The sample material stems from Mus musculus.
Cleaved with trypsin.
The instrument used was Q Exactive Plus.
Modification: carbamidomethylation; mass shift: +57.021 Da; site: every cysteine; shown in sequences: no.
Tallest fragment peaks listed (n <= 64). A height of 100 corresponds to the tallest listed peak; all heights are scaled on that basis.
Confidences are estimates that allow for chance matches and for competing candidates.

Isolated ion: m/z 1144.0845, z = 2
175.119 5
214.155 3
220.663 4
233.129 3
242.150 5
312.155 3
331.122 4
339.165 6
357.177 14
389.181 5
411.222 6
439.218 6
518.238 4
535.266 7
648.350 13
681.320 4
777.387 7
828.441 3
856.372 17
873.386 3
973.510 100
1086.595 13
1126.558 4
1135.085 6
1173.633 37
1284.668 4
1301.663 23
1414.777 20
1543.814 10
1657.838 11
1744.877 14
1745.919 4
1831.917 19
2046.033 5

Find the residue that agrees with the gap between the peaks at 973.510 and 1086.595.
Between the peaks lies a gap of 113.085, matching leucine or isoleucine (L/I), for which the residue mass is 113.084.

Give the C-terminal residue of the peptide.
It is arginine (R).

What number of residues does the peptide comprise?
It contains 20 residues.

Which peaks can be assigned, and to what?
y1+ +R (175.119), y4+ +CSL (535.266), y5+ +L (648.350), y6+ +E (777.387), y8+ +PV (973.510), y9+ +L (1086.595), y10+ +S (1173.633), y12+ +LQ (1414.777), y13+ +E (1543.814), y14+ +N (1657.838), y15+ +S (1744.877), y16+ +S (1831.917), y18+ +DV (2046.033), b2+ +QL (242.150), b3+ +D (357.177), b8+ (873.386), y4-NH3+ (518.238), y11-NH3+ (1284.668), b3-H2O+ (339.165), b4-NH3+ (439.218), b8-NH3+ (856.372), a2+ (214.155), precursor-H2O++ (1135.085), internal-SNE (331.122)

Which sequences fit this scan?
QLDVSSNELQSLPVELCSLR
Match confidence: 99%

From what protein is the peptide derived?
Leucine-rich repeat and calponin homology domain-containing protein 4 (Lrch4, Q921G6), residues 163 to 182 (other genes whose proteins hold it: 2).

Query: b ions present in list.
b2, b3 and b8.

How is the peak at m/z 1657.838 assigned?
m/z 1657.838 represents y14+, namely the last 14 residues (NELQSLPVELCSLR), charge 1+.

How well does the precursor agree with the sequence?
By calculation the m/z is 1144.0836, which means an error of +0.8 ppm.